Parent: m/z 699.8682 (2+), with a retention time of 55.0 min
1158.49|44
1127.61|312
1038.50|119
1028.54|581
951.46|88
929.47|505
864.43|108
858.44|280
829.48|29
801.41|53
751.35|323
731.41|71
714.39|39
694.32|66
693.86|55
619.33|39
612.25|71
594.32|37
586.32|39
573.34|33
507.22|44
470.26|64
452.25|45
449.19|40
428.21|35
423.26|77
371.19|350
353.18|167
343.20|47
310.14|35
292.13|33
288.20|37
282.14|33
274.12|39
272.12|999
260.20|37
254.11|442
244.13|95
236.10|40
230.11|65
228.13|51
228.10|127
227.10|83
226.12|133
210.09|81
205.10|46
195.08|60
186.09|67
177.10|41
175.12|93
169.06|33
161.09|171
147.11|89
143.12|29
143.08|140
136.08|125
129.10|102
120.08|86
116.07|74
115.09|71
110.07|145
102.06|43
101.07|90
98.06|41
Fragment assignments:
272.12 → b2
1028.54 → y9
929.47 → y8
254.11 → b2-18
371.19 → b3
1127.61 → y10
858.44 → y7
353.18 → b3-18
136.08 → imm. Y
129.10 → y1-18
244.13 → a2
101.07 → imm. Q
147.11 → y1
423.26 → y3
116.07 → a1
230.11 → internal-AGT
470.26 → b4
801.41 → y6
228.13 → internal-QV
343.20 → a3
452.25 → b4-18
619.33 → y11-18^2
586.32 → y4
260.20 → y2
Top candidate: [Acetyl]-TQVVAGTNYYIK (0.99)
Calculated monoisotopic mass: 1397.7191 Da; Share of listed intensity explained: 62%; Precursor neutral mass: 1397.722 Da

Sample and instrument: The sample under study is from Homo sapiens. Conditions of this sample: strain: A549; material: cells; treatment: TNF-alpha; extract: FLAG-TNF receptor complex pull-down, in-gel digestion; method: SILAC labelling; fraction: 8. Digestion protease: trypsin. Fragmentation technique: HCD.